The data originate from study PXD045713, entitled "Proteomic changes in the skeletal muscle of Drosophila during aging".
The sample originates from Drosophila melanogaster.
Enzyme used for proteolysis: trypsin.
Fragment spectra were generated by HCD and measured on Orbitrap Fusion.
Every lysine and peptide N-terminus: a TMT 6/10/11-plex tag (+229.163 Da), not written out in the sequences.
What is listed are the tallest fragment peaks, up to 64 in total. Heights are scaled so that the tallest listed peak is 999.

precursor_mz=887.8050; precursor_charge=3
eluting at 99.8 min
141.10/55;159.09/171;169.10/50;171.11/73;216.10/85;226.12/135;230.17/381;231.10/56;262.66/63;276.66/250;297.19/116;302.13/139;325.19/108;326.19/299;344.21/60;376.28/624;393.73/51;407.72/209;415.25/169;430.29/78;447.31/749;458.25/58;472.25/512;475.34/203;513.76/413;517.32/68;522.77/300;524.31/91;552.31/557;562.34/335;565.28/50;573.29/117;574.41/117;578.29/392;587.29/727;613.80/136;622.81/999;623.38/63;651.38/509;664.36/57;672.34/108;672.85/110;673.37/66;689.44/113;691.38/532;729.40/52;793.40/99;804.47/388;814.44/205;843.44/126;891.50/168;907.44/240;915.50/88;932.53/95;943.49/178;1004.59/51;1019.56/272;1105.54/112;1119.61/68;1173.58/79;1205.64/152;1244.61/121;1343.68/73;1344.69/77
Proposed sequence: NAHVYETEAVIWSQIEDAK
Reliability: 99%
Formula: C114[13C]8H187N27[15N]2O37
Calculated mass: 2660.3852 Da
Share of listed intensity explained: 83%
Bonds covered: 18 of 18
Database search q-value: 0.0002
Protein match: Muscle-specific protein 300 kDa (Msp300, M9MRD1)
Organism: Drosophila melanogaster
Observed mass: 2660.393 Da
Order not fixed by the main ion series: none
Interpreted peaks:
- 376.28: y1
- 447.31: y2
- 562.34: y3
- 691.38: y4
- 804.47: y5
- 932.53: y6
- 1019.56: y7
- 1205.64: y8
- 344.21: b1
- 415.25: b2
- 552.31: b3
- 276.66: b3++
- 651.38: b4
- 326.19: b4++
- 814.44: b5
- 407.72: b5++
- 943.49: b6
- 472.25: b6++
- 522.77: b7++
- 1173.58: b8
- 587.29: b8++
- 1244.61: b9
- 622.81: b9++
- 1343.68: b10
- 672.34: b10++
- 430.29: y2-NH3
- 673.37: y4-H2O
- 915.50: y6-NH3
- 513.76: b7-H2O++
- 578.29: b8-H2O++
- 613.80: b9-H2O++
- 524.31: a3
- 623.38: a4
- 171.11: internal AV
- 216.10: internal SQ
- 231.10: internal ET
- 302.13: internal TEA
- 159.09: imm W
- 230.17: intact tag
- 672.85: b10++ isotope
- 1344.69: b10 isotope
Looks chimeric with: TVSM(ox)ENPTPAGVIDISDDVVK [z=3] - y2 475.34, b3 517.32, y3 574.41, b4 664.36, y4 689.44, b5 793.40, y6 891.50, b6 907.44, y7 1004.59, b8 1105.54, y8 1119.61